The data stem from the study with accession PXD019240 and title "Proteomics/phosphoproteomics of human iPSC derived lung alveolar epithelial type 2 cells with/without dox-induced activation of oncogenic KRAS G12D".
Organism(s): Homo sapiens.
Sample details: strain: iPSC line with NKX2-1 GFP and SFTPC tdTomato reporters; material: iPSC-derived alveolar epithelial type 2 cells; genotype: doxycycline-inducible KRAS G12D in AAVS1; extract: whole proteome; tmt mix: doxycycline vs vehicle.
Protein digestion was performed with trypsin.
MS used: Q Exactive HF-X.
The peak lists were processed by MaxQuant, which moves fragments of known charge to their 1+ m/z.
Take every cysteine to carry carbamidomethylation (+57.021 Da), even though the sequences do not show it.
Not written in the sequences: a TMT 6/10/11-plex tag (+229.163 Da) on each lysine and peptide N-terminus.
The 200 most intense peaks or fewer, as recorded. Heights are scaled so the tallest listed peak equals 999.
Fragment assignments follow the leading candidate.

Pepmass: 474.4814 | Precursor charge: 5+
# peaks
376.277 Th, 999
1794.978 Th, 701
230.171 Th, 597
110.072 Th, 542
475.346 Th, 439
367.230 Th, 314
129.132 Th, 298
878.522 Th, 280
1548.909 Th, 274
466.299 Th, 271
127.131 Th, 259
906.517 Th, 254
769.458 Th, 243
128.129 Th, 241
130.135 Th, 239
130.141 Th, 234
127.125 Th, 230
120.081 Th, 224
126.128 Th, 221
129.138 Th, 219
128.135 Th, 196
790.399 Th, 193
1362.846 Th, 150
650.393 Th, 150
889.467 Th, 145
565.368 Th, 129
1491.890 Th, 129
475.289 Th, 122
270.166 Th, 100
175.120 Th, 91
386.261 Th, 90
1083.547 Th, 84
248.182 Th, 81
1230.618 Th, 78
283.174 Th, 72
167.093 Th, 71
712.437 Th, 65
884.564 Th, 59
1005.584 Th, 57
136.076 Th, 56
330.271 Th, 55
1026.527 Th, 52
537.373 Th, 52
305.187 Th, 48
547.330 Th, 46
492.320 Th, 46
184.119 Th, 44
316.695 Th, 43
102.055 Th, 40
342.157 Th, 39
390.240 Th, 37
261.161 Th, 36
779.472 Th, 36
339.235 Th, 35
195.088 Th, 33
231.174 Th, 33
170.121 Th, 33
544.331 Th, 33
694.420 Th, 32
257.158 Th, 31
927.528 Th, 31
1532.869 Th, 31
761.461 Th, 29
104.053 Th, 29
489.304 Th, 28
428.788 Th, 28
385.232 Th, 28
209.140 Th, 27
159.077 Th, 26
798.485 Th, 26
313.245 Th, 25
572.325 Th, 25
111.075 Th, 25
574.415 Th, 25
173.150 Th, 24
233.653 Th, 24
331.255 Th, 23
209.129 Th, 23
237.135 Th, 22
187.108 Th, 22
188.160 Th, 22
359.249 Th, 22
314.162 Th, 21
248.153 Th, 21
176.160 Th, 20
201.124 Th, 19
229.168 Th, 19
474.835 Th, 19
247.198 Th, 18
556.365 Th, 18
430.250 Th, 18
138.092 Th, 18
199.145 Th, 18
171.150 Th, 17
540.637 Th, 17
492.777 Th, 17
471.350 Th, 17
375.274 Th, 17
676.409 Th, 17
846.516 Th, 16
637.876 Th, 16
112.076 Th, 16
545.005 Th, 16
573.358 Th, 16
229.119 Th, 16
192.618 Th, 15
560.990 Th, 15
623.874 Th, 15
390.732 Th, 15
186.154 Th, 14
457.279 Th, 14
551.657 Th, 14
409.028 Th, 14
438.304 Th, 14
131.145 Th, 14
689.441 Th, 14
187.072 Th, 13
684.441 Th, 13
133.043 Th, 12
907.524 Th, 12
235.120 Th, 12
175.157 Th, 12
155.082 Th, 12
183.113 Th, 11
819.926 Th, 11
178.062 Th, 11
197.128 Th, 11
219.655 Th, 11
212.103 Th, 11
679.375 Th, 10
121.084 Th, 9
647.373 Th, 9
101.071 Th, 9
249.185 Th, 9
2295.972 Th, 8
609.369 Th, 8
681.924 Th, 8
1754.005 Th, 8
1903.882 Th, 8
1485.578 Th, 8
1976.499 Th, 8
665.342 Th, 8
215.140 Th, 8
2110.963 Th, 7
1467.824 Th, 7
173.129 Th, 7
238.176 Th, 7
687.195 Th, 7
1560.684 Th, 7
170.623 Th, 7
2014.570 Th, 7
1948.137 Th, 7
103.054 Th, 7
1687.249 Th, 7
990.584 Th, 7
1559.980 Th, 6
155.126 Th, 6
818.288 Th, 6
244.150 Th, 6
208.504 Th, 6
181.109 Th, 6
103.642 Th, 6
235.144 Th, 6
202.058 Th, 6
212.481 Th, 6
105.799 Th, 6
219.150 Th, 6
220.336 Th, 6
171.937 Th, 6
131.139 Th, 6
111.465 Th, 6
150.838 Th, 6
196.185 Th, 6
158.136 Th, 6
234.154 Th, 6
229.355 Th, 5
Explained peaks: {"376.277": "y1 +K", "238.176": "y2^2 +V", "574.415": "y3 +V", "689.441": "y4 +D", "367.230": "b1 +H", "184.119": "b1^2", "466.299": "b2 +V", "233.653": "b2^2", "565.368": "b3 +V", "712.437": "b4 +F", "769.458": "b5 +G", "385.232": "b5^2", "906.517": "b6 +H", "1005.584": "b7 +V", "1362.846": "b8 +K", "681.924": "b8^2", "1491.890": "b9 +E", "1548.909": "b10 +G", "1794.978": "b12 +MD", "359.249": "y1-NH3", "430.250": "y6-H2O^2", "694.420": "b4-H2O", "339.235": "a1", "438.304": "a2", "537.373": "a3", "684.441": "a4", "878.522": "a6", "159.077": "internal EG-CO", "167.093": "internal GH-CO", "171.150": "internal VV-CO", "187.072": "internal EG", "195.088": "internal GH", "199.145": "internal VV", "209.140": "internal HV-CO", "237.135": "internal HV", "342.157": "internal FGH", "544.331": "internal KEG", "102.055": "Imm-E", "104.053": "Imm-M", "110.072": "Imm-H", "120.081": "Imm-F", "230.171": "tag ion", "126.128": "reporter", "127.125": "reporter", "127.131": "reporter", "128.129": "reporter", "128.135": "reporter", "129.132": "reporter", "129.138": "reporter", "130.135": "reporter", "130.141": "reporter", "131.139": "reporter", "131.145": "reporter", "111.075": "Imm-H iso1", "121.084": "Imm-F iso1", "231.174": "tag ion iso1", "234.154": "b2^2 iso1", "907.524": "b6 iso1"}
Proposed peptide: HVVFGHVKEGMDVVK
Chance of being right: 99%
Formula: C100[13C]12H181N24[15N]3O26S
Theoretical neutral mass: 2367.3705 Da
Precursor error: +0.0 ppm
Matched intensity: 70%
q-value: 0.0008
Protein: Peptidyl-prolyl cis-trans isomerase F, mitochondrial (PPIF, P30405)
Organism: Homo sapiens
Neutral mass: 2367.371 Da
Order not fixed by the main ion series: none